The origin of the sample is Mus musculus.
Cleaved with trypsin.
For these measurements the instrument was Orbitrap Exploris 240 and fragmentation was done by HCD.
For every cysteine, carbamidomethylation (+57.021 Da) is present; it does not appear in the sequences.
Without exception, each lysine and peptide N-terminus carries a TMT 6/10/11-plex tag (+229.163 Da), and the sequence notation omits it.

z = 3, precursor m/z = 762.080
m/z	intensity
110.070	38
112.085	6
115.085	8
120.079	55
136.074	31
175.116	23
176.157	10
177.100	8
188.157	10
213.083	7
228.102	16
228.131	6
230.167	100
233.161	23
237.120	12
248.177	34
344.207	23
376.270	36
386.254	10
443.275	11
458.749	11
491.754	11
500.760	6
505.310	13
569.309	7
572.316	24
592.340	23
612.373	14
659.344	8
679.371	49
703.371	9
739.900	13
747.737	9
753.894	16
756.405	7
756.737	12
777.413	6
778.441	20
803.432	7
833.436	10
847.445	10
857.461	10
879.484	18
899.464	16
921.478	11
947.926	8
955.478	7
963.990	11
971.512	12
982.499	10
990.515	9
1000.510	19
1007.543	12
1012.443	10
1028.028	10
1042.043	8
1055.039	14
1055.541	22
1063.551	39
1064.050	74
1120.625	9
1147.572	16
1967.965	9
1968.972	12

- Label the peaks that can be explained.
  112.085 (imm. R-NH3); 120.079 (imm. F); 230.167 (whole tag); 344.207 (b1); 376.270 (y1); 443.275 (b2); 458.749 (b6 2+); 500.760 (b7-NH3 2+); 505.310 (y2); 572.316 (b3); 592.340 (y3); 659.344 (b4); 679.371 (y4); 703.371 (b10 2+); 753.894 (b11 2+); 756.405 (prec-NH3 3+); 756.737 (prec-NH3 3+ 13C); 778.441 (y5); 803.432 (b12 2+); 879.484 (y6); 899.464 (b6-NH3); 921.478 (y14 2+); 990.515 (y7-NH3); 1000.510 (b7-NH3); 1007.543 (y7); 1120.625 (y8); 1147.572 (b8-NH3)

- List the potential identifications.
  NVESTRTFLQTVSSEK
Confidence: 99%

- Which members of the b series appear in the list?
  b1, b2, b3, b4, b6, b10, b11 and b12.

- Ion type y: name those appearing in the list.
  y1, y2, y3, y4, y5, y6, y7, y8 and y14.

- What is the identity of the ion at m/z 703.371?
  The m/z 703.371 peak is b10 2+, meaning the first 10 residues (NVESTRTFLQ), charge 2+.